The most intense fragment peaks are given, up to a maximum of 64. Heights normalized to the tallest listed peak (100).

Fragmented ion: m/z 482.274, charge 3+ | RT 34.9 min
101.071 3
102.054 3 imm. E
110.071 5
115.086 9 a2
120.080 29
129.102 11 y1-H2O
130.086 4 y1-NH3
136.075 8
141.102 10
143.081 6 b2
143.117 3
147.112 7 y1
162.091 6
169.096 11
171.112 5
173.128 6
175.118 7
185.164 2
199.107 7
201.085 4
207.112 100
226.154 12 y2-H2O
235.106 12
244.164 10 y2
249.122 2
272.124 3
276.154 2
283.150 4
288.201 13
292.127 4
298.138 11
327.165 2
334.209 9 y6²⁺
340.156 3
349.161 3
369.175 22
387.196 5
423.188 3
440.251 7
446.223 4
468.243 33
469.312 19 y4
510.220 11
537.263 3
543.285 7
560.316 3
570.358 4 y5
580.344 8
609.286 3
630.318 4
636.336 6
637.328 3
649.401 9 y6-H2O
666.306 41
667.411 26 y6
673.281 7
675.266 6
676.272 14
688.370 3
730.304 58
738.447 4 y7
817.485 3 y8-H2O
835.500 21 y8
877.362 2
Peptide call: AAPAEAVPAPTPKPK
Estimated confidence: very strong, 99%
Mods: none
Elemental formula: C66H109N17O19
Protein match: Ribonuclease E (rne, Q9KQG8)
Observed mass: 1443.800 Da
Termini: one end was not made by the enzyme

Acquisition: The sample comes from Vibrio cholerae O1 biovar El Tor str. N16961. Anti-FLAG co-immunoprecipitation from mid-log LB cultures; SP3 cleanup, reduction, alkylation, trypsin digestion; nanoLC on Acclaim PepMap C18 (50 cm) coupled to Q Exactive Plus; Proteome Discoverer SequestHT search. Sample details: material: cell lysate immunoprecipitate; genotype: wild type with SPA-tagged vcdP over-expression plasmid; treatment: anti-FLAG pull-down; medium: LB; time: mid-log phase. The peptides come from proteins digested with trypsin. Instrument: Q Exactive Plus; fragmentation: HCD.